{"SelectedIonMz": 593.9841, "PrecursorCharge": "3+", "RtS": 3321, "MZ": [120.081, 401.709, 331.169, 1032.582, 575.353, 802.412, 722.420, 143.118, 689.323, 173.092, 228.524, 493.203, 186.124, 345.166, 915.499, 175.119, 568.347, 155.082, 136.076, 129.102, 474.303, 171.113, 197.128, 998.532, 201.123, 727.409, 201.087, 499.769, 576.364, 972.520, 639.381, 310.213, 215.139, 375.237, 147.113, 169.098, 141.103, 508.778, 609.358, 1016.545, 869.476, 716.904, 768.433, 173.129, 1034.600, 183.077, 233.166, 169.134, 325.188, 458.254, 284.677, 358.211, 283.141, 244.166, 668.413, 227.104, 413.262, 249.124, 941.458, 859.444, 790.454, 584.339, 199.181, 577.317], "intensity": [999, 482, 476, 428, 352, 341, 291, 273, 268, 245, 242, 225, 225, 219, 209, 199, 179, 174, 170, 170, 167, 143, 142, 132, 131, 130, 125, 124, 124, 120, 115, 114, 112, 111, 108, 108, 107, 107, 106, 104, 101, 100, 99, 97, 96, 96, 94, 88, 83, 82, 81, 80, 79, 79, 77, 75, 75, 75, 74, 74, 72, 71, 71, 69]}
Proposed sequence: EAFTNK(+57.02)PNVFTVVTR (confidence 0.90)
Mods: carbamidomethylation on K6; Chemical formula: C80H126N22O24; Error: -0.6 ppm; Intensity explained: 32%; Bonds covered: 9 of 14; Taxon: Homo sapiens; Observed mass: 1778.930 Da; Order not fixed by the main ion series: E1-A2, T4-N5, P7-V9, V13-T14
Annotation: 175.119 y1, 375.237 y3, 474.303 y4, 575.353 y5, 722.420 y6, 1032.582 y9, 609.358 y10++, 716.904 y12++, 201.087 b2, 358.211 y3-NH3, 183.077 b2-H2O, 941.458 b8-H2O, 173.092 a2, 120.081 imm. F

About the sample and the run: Sample species: Homo sapiens. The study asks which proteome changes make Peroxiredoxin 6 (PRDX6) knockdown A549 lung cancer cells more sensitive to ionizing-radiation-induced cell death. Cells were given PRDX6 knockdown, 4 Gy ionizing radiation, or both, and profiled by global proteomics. Conditions of this sample: strain: A549; material: cells. Proteolysis: trypsin. MS instrument: Orbitrap Exploris 480 | fragmentation: HCD.